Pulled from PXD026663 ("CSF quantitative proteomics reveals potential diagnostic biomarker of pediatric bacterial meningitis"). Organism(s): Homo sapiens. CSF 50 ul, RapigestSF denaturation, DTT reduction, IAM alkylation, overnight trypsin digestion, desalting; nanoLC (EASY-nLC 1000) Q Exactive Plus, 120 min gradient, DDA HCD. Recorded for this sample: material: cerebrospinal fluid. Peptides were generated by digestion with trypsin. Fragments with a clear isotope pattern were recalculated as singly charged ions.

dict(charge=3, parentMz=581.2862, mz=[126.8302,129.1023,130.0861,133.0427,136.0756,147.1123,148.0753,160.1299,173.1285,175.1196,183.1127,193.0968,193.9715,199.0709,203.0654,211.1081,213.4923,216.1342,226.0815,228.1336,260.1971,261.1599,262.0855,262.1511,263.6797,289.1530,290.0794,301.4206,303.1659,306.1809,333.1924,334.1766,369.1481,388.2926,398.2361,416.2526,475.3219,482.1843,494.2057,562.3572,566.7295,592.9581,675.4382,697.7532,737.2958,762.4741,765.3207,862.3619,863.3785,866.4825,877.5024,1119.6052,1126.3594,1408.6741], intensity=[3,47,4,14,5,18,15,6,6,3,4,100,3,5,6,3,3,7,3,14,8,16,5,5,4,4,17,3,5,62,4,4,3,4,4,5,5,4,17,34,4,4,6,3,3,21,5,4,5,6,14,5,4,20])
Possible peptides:
#1 (cam)-YIC(cam)ENQDSISSKLK | 75%
#2 anything else | 25%
Marked peaks:
129.1023: y1-H2O
130.0861: y1-NH3
133.0427: imm C(cam)
136.0756: imm Y
147.1123: y1
193.0968: a1
203.0654: int(DS)
216.1342: int(SK)
260.1971: y2
262.0855: int(C(cam)E-CO)
290.0794: int(C(cam)E)
303.1659: int(SSK)
306.1809: a2
334.1766: b2
388.2926: y3
416.2526: int(ISSK)
475.3219: y4
494.2057: b3
562.3572: y5
675.4382: y6
737.2958: b5
762.4741: y7
877.5024: y8
1119.6052: y10
1408.6741: y12